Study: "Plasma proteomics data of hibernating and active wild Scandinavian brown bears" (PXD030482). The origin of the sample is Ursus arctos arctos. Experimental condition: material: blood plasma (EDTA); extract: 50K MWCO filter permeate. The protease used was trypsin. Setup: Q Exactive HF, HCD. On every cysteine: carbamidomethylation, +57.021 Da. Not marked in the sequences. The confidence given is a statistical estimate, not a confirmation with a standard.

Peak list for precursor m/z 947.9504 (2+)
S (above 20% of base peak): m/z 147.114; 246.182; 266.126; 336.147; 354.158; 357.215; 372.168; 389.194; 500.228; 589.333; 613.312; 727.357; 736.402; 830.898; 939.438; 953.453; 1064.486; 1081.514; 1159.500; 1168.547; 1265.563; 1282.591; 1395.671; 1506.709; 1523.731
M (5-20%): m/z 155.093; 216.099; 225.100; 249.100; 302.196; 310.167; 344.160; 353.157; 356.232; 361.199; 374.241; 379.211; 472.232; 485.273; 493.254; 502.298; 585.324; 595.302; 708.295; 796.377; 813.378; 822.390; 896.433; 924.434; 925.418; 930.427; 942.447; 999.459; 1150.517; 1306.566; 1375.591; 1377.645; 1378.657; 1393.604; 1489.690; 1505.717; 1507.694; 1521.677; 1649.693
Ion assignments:
- y1 +K, 147.11
- y2 +V, 246.18
- y3 +Q, 374.24
- y4 +Q, 502.30
- y5 +S, 589.33
- y6 +F, 736.40
- y7 +C, 896.43
- y8 +G, 953.45
- y9 +Q, 1081.51
- y10 +S, 1168.55
- y11 +N, 1282.59
- y12 +L, 1395.67
- y13 +Q, 1523.73
- y14 2+ +H, 830.90
- b3 +FSH, 372.17
- b4 +Q, 500.23
- b5 +L, 613.31
- b6 +N, 727.36
- b8 +SQ, 942.45
- b10 +GC, 1159.50
- b11 +F, 1306.57
- b12 +S, 1393.60
- y3-H2O, 356.23
- y3-NH3, 357.22
- y4-NH3, 485.27
- y9-NH3, 1064.49
- y11-NH3, 1265.56
- y12-NH3, 1378.66
- y13-H2O, 1505.72
- y13-NH3, 1506.71
- y14-NH3 2+, 822.39
- b3-H2O, 354.16
- b5-H2O, 595.30
- b7-H2O, 796.38
- b8-H2O, 924.43
- b8-NH3, 925.42
- b12-H2O, 1375.59
- a4, 472.23
- prec-NH3 2+, 939.44
- int(SQ), 216.10
- int(SH), 225.10
- int(HQ), 266.13
- int(SQQ), 344.16
- int(SHQ), 353.16
- int(HQL), 379.21
- int(HQLN), 493.25
Sequences that fit:
1. FSHQLNSQGCFSQQVK (99%)
Elemental formula: C81H123N25O26S | Theoretical neutral mass: 1893.8792 Da | Share of listed intensity explained: 84% | Cleavages seen: 14 of 15 | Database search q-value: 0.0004 | Observed mass: 1893.886 Da | Stretches of unproven order: F1-S2